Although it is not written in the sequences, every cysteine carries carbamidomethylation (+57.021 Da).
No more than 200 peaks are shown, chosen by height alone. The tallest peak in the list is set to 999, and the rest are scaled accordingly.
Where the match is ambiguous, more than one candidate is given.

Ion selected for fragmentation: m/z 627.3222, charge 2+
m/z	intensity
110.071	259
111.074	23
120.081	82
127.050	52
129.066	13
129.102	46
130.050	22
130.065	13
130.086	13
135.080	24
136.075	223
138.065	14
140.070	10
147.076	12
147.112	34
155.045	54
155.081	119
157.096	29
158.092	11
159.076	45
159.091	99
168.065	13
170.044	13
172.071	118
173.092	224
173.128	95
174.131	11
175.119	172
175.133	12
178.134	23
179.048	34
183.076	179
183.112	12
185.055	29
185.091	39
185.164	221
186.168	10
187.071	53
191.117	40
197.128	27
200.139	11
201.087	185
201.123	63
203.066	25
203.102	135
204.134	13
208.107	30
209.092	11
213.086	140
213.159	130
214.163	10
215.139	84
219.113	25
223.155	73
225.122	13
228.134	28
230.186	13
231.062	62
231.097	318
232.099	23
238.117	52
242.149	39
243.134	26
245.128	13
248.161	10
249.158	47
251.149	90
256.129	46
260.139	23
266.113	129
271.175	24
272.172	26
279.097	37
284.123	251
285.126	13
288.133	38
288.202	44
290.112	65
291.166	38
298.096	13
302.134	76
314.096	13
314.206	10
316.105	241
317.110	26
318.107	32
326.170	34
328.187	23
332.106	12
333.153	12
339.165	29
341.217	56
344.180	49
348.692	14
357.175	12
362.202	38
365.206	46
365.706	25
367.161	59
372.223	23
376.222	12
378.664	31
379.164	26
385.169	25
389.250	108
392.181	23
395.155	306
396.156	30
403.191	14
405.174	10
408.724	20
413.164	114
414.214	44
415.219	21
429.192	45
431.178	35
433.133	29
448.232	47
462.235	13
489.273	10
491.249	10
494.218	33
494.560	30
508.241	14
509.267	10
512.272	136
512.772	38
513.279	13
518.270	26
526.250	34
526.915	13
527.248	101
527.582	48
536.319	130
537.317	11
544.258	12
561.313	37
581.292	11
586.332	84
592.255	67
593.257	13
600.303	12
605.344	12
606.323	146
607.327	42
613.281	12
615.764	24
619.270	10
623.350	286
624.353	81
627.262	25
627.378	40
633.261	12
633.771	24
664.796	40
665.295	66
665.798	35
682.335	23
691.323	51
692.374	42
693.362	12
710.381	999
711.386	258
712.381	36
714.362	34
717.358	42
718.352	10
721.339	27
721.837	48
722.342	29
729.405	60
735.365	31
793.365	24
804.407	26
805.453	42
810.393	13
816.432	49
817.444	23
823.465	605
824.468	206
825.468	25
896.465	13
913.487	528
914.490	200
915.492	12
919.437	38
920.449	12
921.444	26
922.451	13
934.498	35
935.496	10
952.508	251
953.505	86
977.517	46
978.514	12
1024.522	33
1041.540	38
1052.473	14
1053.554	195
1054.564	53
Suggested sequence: EATELSSFTIR
Confidence: 99%
Runners-up: none
Precursor mass error: -0.1 ppm | Protein's organism: Homo sapiens
Annotation: y1 at 175.119; y2 at 288.202; y3 at 389.250; y4 at 536.319; y5 at 623.350; y6 at 710.381; y7 at 823.465; y8 at 952.508; y9 at 1053.554; b2 at 201.087; b3 at 302.134; b4 at 431.178; b5 at 544.258; y1-NH3 at 158.092; y2-NH3 at 271.175; y3-NH3 at 372.223; y5-H2O at 605.344; y5-NH3 at 606.323; y6-H2O at 692.374; y6-NH3 at 693.362; y7-H2O at 805.453; y8-H2O at 934.498; b2-H2O at 183.076; b3-H2O at 284.123; b4-H2O at 413.164; b5-H2O at 526.250; b6-H2O at 613.281; a2 at 173.092; internal LS-CO at 173.128; internal LS-H2O at 183.112; internal TI-H2O at 197.128; internal LS at 201.123; internal TE-CO at 203.102; internal TE-H2O at 213.086; internal TI at 215.139; internal EL-H2O at 225.122; internal TE at 231.097; internal EL at 243.134; internal TEL-H2O at 326.170; internal TEL at 344.180; internal ATEL at 415.219; immonium F at 120.081; internal LS-CO isotope at 174.131; internal TE isotope at 232.099; b3-H2O isotope at 285.126; y4 isotope at 537.317; y5-NH3 isotope at 607.327; y5 isotope at 624.353; y6 isotope at 711.386; y7 isotope at 824.468; y7 2nd isotope at 825.468; y8-H2O isotope at 935.496; y8 isotope at 953.505; y9 isotope at 1054.564

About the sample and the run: The sample analysed here came from Homo sapiens. Recorded for this sample: material: urine; clinical group: healthy; extract: protein fraction (ultrafiltration retentate, digested); fraction: fraction 3-5; method: LC-MS/MS, Q Exactive. Method used for fragmentation: HCD.